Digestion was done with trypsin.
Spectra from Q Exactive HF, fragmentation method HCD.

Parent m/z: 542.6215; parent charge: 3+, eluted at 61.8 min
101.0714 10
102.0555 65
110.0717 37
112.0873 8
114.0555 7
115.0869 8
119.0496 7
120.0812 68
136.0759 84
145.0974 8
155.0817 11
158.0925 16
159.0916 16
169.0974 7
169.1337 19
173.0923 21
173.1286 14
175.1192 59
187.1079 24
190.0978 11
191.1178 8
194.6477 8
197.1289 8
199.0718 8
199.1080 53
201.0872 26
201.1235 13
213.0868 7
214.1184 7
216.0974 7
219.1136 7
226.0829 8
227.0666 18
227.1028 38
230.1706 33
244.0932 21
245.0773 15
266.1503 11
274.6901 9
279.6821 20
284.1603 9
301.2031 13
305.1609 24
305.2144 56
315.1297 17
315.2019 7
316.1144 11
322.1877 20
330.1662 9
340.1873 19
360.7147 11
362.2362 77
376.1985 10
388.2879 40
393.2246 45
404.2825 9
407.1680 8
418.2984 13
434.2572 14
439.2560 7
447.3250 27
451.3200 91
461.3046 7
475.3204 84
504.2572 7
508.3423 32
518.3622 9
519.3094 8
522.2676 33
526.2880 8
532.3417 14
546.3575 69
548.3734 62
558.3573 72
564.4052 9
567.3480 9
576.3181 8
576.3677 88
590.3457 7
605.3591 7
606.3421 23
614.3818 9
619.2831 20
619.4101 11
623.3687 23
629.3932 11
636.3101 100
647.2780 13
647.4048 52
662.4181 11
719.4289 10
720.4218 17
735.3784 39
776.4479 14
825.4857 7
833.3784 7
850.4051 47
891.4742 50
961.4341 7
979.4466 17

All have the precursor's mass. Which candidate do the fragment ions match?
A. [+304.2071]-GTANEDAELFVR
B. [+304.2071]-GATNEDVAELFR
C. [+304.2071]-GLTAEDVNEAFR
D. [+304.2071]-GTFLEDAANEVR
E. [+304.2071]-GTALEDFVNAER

Option C. The b and y ion matches total 2 for A, 3 for B, 14 for C, 2 for D and 8 for E.

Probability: 0.99
Peak assignments:
  175.1192 y1
  322.1877 y2
  393.2246 y3
  522.2676 y4
  636.3101 y5
  735.3784 y6
  850.4051 y7
  979.4466 y8
  362.2362 b1
  475.3204 b2
  576.3677 b3
  647.4048 b4
  776.4479 b5
  891.4742 b6
  158.0925 y1-17
  305.1609 y2-17
  376.1985 y3-17
  504.2572 y4-18
  619.2831 y5-17
  833.3784 y7-17
  961.4341 y8-18
  558.3573 b3-18
  629.3932 b4-18
  447.3250 a2
  548.3734 a3
  619.4101 a4
  145.0974 int TA-28
  155.0817 int TA-18
  173.0923 int TA
  191.1178 int AF-28
  201.0872 int AE
  214.1184 int VN
  216.0974 int NE-28
  219.1136 int AF
  226.0829 int NE-18
  227.0666 int ED-18
  244.0932 int NE
  245.0773 int ED
  315.1297 int NEA
  316.1144 int AED
  102.0555 imm(E)
  112.0873 imm(R-17)
  120.0812 imm(F)
  305.2144 intact tag